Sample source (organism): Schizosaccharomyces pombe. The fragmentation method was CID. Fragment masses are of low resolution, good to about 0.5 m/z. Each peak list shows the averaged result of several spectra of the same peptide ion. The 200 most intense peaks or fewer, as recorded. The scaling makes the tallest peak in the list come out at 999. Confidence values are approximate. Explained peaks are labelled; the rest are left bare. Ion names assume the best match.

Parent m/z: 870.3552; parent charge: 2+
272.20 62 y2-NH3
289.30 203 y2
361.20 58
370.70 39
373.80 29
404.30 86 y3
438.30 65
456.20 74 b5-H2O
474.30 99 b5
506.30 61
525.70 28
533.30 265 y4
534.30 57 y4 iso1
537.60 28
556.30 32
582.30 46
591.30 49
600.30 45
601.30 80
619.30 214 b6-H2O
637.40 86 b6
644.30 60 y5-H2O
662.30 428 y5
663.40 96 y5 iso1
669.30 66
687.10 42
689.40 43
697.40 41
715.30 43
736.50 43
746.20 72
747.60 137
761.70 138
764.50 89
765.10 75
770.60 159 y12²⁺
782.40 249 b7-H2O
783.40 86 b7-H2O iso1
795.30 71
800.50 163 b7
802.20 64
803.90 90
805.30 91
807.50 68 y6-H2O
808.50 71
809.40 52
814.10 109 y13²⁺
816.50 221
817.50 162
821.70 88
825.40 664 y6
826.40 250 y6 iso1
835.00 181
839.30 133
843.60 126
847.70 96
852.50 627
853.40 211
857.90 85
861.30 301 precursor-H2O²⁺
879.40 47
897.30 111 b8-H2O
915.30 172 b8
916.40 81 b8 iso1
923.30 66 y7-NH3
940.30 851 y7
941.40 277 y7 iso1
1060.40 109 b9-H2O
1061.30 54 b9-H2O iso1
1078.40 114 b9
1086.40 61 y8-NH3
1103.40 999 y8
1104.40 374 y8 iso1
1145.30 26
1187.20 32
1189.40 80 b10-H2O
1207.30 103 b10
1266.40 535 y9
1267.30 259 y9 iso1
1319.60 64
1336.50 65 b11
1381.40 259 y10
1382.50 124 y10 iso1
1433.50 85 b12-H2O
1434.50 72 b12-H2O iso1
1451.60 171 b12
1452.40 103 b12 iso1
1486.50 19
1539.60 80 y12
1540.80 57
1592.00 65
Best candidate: LSGTDYYDYEEDNR
Estimated probability: 0.99
Mods: none
Molecular formula: C74H102N18O31
Calculated monoisotopic mass: 1738.6958 Da
Protein: Putative agmatinase 2 (SPBC8E4.03, O42887)